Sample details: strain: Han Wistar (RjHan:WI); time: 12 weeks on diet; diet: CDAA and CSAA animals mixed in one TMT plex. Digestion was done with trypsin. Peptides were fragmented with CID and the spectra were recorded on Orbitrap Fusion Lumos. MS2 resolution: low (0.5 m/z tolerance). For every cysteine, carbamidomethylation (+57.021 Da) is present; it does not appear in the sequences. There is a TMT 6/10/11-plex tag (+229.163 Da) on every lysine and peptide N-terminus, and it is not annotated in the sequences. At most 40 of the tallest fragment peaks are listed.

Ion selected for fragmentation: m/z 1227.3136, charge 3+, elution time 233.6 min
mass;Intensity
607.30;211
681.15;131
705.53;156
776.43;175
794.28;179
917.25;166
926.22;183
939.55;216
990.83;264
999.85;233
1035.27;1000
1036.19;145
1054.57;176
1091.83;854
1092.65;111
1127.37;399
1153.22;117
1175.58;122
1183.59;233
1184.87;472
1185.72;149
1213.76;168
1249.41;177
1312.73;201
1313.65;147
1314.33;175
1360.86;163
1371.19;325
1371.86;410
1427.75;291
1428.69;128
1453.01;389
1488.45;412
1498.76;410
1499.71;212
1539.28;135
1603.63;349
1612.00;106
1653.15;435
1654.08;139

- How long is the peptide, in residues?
  26 residues long.

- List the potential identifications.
  VLEVAKDFPEYTFAIADEEDYATEVK
Est. probability: 0.99

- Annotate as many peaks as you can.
  b7^2 = 607.30, b8^2 = 681.15, y4 = 705.53, y5 = 776.43, b10^2 = 794.28, b12^2 = 926.22, y6 = 939.55, b13^2 = 999.85, b14^2 = 1035.27, y7 = 1054.57, b15^2 = 1091.83, b16^2 = 1127.37, b17-H2O^2 = 1175.58, y8 = 1183.59, b17^2 = 1184.87, b7 = 1213.76, b18^2 = 1249.41, y9 = 1312.73, b8 = 1360.86, b20^2 = 1371.19, y10 = 1427.75, y10 iso1 = 1428.69, b21^2 = 1453.01, b22^2 = 1488.45, y11 = 1498.76, y11 iso1 = 1499.71, b24^2 = 1603.63, b25^2 = 1653.15